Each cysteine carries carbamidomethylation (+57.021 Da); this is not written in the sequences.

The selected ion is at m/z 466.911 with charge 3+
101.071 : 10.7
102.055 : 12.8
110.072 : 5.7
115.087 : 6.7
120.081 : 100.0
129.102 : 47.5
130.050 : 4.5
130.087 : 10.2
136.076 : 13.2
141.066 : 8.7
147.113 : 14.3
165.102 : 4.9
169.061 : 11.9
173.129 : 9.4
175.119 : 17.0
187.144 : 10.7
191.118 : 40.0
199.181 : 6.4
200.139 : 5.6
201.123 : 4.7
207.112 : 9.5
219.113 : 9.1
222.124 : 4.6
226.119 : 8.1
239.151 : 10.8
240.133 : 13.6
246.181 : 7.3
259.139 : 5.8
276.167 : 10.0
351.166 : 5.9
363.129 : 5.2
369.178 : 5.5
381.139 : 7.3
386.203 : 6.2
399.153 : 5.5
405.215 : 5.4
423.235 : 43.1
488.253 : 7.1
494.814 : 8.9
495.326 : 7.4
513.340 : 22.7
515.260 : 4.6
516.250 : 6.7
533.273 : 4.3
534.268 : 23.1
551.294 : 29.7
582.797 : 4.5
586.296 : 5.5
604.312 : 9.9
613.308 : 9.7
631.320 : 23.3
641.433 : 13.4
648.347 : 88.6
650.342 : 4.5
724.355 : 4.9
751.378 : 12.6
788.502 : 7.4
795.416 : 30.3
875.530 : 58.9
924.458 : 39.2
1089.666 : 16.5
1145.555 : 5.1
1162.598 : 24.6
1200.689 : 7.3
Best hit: AFQKEFPQFTR
How sure: very high
Competing matches: none in contention
PTMs: none
Chemical formula: C66H95N17O17
Theoretical neutral mass: 1397.7092 Da
Backbone bonds with an ion: 8 of 10
Protein match: Translation elongation factor 1 subunit beta (EFB1, A0A1D8PM35)
Location: 40-50
Taxon: Candida albicans
Neutral mass: 1397.711 Da
Order not shown by the fragments: A1-F2, Q3-K4
Ion assignments:
101.071 : 10.7 [imm. Q]
102.055 : 12.8 [imm. E]
110.072 : 5.7 [?]
115.087 : 6.7 [?]
120.081 : 100.0 [imm. F]
129.102 : 47.5 [?]
130.050 : 4.5 [?]
130.087 : 10.2 [?]
136.076 : 13.2 [?]
141.066 : 8.7 [?]
147.113 : 14.3 [?]
165.102 : 4.9 [?]
169.061 : 11.9 [?]
173.129 : 9.4 [?]
175.119 : 17.0 [y1]
187.144 : 10.7 [?]
191.118 : 40.0 [a2]
199.181 : 6.4 [?]
200.139 : 5.6 [?]
201.123 : 4.7 [?]
207.112 : 9.5 [?]
219.113 : 9.1 [b2]
222.124 : 4.6 [?]
226.119 : 8.1 [internal PQ]
239.151 : 10.8 [?]
240.133 : 13.6 [?]
246.181 : 7.3 [?]
259.139 : 5.8 [y2-17]
276.167 : 10.0 [y2]
351.166 : 5.9 [?]
363.129 : 5.2 [?]
369.178 : 5.5 [?]
381.139 : 7.3 [?]
386.203 : 6.2 [internal QKE]
399.153 : 5.5 [?]
405.215 : 5.4 [internal KEF]
423.235 : 43.1 [y3]
488.253 : 7.1 [?]
494.814 : 8.9 [?]
495.326 : 7.4 [?]
513.340 : 22.7 [?]
515.260 : 4.6 [?]
516.250 : 6.7 [?]
533.273 : 4.3 [internal FQKE]
534.268 : 23.1 [y4-17]
551.294 : 29.7 [y4]
582.797 : 4.5 [?]
586.296 : 5.5 [b5-18]
604.312 : 9.9 [b5]
613.308 : 9.7 [?]
631.320 : 23.3 [y5-17]
641.433 : 13.4 [?]
648.347 : 88.6 [y5]
650.342 : 4.5 [?]
724.355 : 4.9 [?]
751.378 : 12.6 [b6]
788.502 : 7.4 [?]
795.416 : 30.3 [y6]
875.530 : 58.9 [?]
924.458 : 39.2 [y7]
1089.666 : 16.5 [?]
1145.555 : 5.1 [?]
1162.598 : 24.6 [y9-18]
1200.689 : 7.3 [?]

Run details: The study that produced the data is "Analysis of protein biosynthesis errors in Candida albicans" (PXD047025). The sample was obtained from Candida albicans. The sample: strain: T0; genotype: wild type; material: cells; medium: YPD; time: exponential phase (OD 1.0-1.5). The sample was digested using trypsin. Analysis was carried out on Q Exactive.